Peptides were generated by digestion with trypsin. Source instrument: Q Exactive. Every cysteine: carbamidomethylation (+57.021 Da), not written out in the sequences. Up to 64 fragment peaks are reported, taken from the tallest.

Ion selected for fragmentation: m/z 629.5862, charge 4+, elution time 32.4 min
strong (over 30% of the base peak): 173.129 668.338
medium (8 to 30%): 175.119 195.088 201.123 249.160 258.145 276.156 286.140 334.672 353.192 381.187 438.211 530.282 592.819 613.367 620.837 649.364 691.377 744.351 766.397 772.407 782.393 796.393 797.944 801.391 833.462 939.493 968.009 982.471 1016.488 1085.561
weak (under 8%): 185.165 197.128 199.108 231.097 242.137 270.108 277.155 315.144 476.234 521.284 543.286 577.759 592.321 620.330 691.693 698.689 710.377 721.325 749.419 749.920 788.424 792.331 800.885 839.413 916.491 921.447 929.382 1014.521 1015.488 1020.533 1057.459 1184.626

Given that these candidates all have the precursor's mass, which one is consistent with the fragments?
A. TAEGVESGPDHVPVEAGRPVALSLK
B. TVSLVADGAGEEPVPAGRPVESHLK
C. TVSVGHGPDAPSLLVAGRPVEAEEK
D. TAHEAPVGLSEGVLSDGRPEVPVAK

C.

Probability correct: 0.99
Fragment ions: {"276.156": "y2", "476.234": "y4", "801.391": "y7", "1014.521": "y9", "1085.561": "y10", "543.286": "y10++", "1184.626": "y11", "592.819": "y11++", "649.364": "y12++", "749.419": "y14++", "797.944": "y15++", "833.462": "y16++", "939.493": "y18++", "968.009": "y19++", "691.377": "y20+++", "710.377": "y21+++", "772.407": "y23+++", "201.123": "b2", "921.447": "b10", "1020.533": "b21++", "258.145": "y2-H2O", "173.129": "a2", "195.088": "internal GH", "197.128": "internal PV", "270.108": "internal GPD", "381.187": "internal SVGH", "749.920": "y14++ M+1"}